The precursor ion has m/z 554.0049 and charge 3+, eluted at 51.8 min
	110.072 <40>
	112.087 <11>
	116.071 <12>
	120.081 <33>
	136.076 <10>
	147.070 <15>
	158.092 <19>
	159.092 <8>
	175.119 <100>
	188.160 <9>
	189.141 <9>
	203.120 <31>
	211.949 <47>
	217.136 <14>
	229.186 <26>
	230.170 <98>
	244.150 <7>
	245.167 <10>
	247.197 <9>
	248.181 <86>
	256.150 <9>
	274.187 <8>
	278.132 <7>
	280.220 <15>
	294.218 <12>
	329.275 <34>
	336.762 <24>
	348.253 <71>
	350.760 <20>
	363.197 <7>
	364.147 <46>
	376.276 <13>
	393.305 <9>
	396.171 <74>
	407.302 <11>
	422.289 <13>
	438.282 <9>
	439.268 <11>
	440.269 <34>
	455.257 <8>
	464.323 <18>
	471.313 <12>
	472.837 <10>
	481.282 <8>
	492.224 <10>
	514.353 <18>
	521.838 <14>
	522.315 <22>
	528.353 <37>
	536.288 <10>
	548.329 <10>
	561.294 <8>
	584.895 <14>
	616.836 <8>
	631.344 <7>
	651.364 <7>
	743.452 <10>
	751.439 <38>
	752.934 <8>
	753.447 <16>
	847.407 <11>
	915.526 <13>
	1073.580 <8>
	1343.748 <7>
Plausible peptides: {"[+229.1629]-K[+229.1629]LLNQIMADR": "99%"}
Modifications: a TMT 6/10/11-plex tag on the N-terminus and a TMT 6/10/11-plex tag on K1; Chemical formula: C67[13C]8H132N18[15N]2O19S; Calculated mass: 1658.9907 Da; Error: +1.3 ppm; Matched intensity: 29%; Source protein: ATP-dependent Clp protease proteolytic subunit 3 (clpP3, Q9L4P3); Observed mass: 1658.993 Da; Order not fixed by the main ion series: M7-D9
Fragment assignments: 112.09 [imm R-NH3], 158.09 [y1-NH3], 175.12 [y1], 230.17 [intact tag], 294.22 [b1++], 350.76 [b2++], 407.30 [b3++], 464.32 [b4++], 492.22 [y4], 528.35 [b5++], 548.33 [parent-NH3+++], 584.90 [b6++], 743.45 [b9++], 847.41 [y7], 1073.58 [y9]

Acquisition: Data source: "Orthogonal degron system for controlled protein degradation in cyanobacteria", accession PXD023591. The sample was taken from Synechococcus elongatus PCC 7942 = FACHB-805. Experimental condition: strain: PCC 7942; method: TMT labelling, nanoLC-MS/MS Q Exactive HF-X, HCD DDA; mixed conditions: uninduced, 2 h induced, 4 h induced degron system (3 replicates each). Proteins were subjected to digestion with trypsin.